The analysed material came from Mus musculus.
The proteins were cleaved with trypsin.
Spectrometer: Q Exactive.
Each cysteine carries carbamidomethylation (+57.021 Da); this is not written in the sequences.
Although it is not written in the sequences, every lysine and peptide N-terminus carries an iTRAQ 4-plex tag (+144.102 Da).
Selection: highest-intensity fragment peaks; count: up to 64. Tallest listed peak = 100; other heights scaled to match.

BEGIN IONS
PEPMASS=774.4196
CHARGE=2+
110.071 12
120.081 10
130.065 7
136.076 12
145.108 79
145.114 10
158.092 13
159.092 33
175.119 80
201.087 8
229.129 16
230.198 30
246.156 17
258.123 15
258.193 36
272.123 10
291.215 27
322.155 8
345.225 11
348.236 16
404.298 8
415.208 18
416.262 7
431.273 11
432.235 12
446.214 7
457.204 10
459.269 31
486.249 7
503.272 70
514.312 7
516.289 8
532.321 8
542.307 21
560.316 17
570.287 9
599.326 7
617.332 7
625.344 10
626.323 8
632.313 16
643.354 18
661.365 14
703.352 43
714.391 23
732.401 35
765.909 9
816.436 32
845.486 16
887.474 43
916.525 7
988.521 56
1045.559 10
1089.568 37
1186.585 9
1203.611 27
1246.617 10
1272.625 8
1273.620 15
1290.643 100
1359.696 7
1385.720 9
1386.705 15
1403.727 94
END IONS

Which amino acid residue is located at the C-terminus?
Residue: arginine (R).

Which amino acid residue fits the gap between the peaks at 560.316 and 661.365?
A residue mass of 101.048, that of threonine (T), matches the observed gap of 101.049.

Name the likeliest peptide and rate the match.
LSNTTAIAEAWAR, probability 0.99

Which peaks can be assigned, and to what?
whole tag 145.108
y1-NH3 158.092
Imm-W 159.092
y1 175.119
AE internal 201.087
y2-NH3 229.129
a1 230.198
y2 246.156
AW internal 258.123
b1 258.193
AEA internal 272.123
b2 345.225
y3-NH3 415.208
a3 431.273
y3 432.235
b3 459.269
y4-NH3 486.249
y4 503.272
a4 532.321
b4-H2O 542.307
b4 560.316
y5 632.313
b5-H2O 643.354
b5 661.365
y6 703.352
b6-H2O 714.391
b6 732.401
precursor-NH3++ 765.909
y7 816.436
b7 845.486
y8 887.474
b8 916.525
y9 988.521
b9 1045.559
y10 1089.568
y11-NH3 1186.585
y11 1203.611
y12-H2O 1272.625
y12-NH3 1273.620
y12 1290.643

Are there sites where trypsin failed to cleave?
None were missed.

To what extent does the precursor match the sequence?
By calculation the m/z is 774.4185, which means an error of +1.4 ppm.